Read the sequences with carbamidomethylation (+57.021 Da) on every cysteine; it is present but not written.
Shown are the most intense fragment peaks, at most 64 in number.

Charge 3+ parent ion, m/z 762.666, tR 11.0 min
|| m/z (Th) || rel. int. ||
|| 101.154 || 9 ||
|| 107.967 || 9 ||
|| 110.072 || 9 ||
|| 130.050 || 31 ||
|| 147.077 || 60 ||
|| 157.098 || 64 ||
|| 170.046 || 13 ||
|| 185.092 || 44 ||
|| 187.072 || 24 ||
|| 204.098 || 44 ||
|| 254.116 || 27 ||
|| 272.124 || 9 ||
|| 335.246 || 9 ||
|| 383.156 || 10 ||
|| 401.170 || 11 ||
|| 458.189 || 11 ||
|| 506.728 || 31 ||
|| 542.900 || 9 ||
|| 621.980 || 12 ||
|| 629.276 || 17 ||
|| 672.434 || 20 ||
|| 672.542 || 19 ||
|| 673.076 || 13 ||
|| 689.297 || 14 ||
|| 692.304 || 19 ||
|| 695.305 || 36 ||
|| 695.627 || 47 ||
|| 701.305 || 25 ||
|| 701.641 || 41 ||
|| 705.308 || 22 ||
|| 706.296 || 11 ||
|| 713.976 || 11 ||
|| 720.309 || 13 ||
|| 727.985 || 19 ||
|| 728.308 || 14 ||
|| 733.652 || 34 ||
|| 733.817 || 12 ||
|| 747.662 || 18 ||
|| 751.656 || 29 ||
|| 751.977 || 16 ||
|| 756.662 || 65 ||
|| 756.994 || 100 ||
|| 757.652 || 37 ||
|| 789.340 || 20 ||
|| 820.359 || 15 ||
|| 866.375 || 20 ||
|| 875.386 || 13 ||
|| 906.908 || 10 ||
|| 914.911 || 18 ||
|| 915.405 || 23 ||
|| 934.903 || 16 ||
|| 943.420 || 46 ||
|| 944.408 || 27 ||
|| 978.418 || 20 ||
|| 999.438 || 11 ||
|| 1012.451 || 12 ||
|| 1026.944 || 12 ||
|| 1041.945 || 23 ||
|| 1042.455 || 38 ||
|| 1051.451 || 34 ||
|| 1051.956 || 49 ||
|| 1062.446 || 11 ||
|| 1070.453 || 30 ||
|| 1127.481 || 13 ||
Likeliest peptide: SPSEGPHQGPGQDHEREEQGQ - 0.99
Modified residues: none
Matched intensity: 70%
Cleavages seen: 14 of 20
Measured neutral mass: 2284.976 Da
Order taken from the database: P10-Q12, E15-Q19
Identified fragments: y1 = 147.077, y2 = 204.098, y7 = 875.386, y8 = 1012.451, y8 2+ = 506.728, y9 = 1127.481, y12 2+ = 705.308, y13 2+ = 733.817, y15 2+ = 866.375, y16 2+ = 914.911, y17 2+ = 943.420, y19 2+ = 1051.451, y19 3+ = 701.305, y20 3+ = 733.652, b2 = 185.092, b3 = 272.124, b4 = 401.170, b5 = 458.189, b7 = 692.304, b8 = 820.359, b14 2+ = 706.296, b19 2+ = 1041.945, b20 2+ = 1070.453, y1-NH3 = 130.050, y2-NH3 = 187.072, y14-NH3 2+ = 789.340, y17-NH3 2+ = 934.903, y18-NH3 2+ = 999.438, y19-H2O 2+ = 1042.455, b3-H2O = 254.116, b4-H2O = 383.156, a2 = 157.098, p-H2O 3+ = 756.662, p-NH3 3+ = 756.994, imm. H = 110.072, y19 3+ 13C = 701.641, y16 2+ 13C = 915.405, y19 2+ 13C = 1051.956

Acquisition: This one is from Mus musculus. Conditions of this sample: material: sperm; extract: acid-extracted protein, gel band of protamine 1 and 2. Digested with trypsin. Spectra were acquired on Q Exactive.